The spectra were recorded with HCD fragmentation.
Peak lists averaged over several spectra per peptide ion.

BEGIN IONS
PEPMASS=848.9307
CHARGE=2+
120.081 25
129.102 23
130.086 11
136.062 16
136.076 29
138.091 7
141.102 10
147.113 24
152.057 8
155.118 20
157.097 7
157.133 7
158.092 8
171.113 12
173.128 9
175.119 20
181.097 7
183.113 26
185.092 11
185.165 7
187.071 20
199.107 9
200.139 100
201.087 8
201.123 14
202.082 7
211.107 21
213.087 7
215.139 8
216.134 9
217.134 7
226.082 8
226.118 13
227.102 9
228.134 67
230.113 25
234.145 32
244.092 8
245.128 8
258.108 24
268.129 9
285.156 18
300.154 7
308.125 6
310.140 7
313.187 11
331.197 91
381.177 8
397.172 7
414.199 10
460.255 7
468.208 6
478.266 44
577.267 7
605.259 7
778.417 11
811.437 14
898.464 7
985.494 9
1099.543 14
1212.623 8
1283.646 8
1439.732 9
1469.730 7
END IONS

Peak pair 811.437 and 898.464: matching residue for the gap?
The observed gap, 87.027, agrees with the residue mass of serine (S), 87.032.

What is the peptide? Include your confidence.
NLGEALNSSGYIFPSK (99%)

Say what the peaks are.
200.139: a2 | 331.197: y3 | 228.134: b2 | 478.266: y4 | 234.145: y2 | 136.076: immonium Y | 120.081: immonium F | 147.113: y1 | 258.108: internal-GEA | 129.102: y1-18 | 211.107: b2-17 | 187.071: internal-GE | 285.156: b3 | 1099.543: y10 | 811.437: y7 | 171.113: internal-LG | 185.092: internal-PS | 313.187: y3-18 | 130.086: y1-17 | 414.199: b4 | 216.134: y2-18 | 985.494: y9 | 268.129: b3-17 | 1212.623: y11 | 245.128: internal-FP | 201.087: internal-EA | 217.134: internal-FP-28 | 397.172: b4-17 | 898.464: y8 | 1469.730: y14 | 157.097: internal-PS-28 | 460.255: y4-18 | 300.154: internal-LGE | 202.082: internal-NS | 468.208: b5-17 | 308.125: internal-SGY

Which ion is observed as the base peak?
For m/z 200.139, the assignment is a2: the first 2 residues (NL), charge 1+, minus CO.

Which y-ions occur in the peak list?
y1, y2, y3, y4, y7, y8, y9, y10, y11 and y14.

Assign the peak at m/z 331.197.
m/z 331.197 = y3; the last 3 residues (PSK), charge 1+.